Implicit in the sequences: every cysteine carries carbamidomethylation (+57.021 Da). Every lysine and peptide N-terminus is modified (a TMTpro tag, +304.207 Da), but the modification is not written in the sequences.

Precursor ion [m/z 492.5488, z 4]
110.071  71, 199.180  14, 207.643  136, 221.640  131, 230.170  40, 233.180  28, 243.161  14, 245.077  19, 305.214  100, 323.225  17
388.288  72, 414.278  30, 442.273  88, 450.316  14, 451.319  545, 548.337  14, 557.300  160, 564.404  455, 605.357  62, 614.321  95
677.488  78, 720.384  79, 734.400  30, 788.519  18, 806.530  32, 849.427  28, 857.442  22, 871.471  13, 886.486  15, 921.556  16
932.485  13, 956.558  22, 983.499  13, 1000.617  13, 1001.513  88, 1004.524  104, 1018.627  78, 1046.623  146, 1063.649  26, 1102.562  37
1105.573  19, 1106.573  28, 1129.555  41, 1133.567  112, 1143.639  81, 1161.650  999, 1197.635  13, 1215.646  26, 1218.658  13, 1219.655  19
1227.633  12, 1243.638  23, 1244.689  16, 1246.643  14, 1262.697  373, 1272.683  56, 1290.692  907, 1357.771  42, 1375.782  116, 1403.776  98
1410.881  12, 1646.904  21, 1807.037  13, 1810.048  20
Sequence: HDGKDEIIK [high]
Elemental formula: C69[13C]21H150N16[15N]6O25 | Calculated monoisotopic mass: 1966.1669 Da | Share of listed intensity explained: 81% | Neutral mass: 1966.166 Da | Stretches of unproven order: none
Peak assignments:
mz,ion
110.071,immonium H
221.640,b1(2+)
245.077,int. DE
305.214,intact tag
414.278,a1
442.273,b1
451.319,y1
548.337,int. KD
557.300,b2
564.404,y2
605.357,int. DGK
614.321,b3
677.488,y3
720.384,int. DGKD
734.400,int. GKDE
788.519,y4-H2O
806.530,y4
921.556,y5
1018.627,a4
1046.623,b4
1143.639,b5-H2O
1161.650,b5
1262.697,a6
1272.683,b6-H2O
1290.692,b6
1375.782,a7
1403.776,b7
1410.881,y7

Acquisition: Sample organism: Rattus norvegicus. Experimental condition: material: hippocampus; time: aged (70 weeks old at start); tmt mix: ethanol gavage and water gavage rats; fraction: 24. Proteins were cut into peptides with trypsin. The peptides were measured on Q Exactive HF.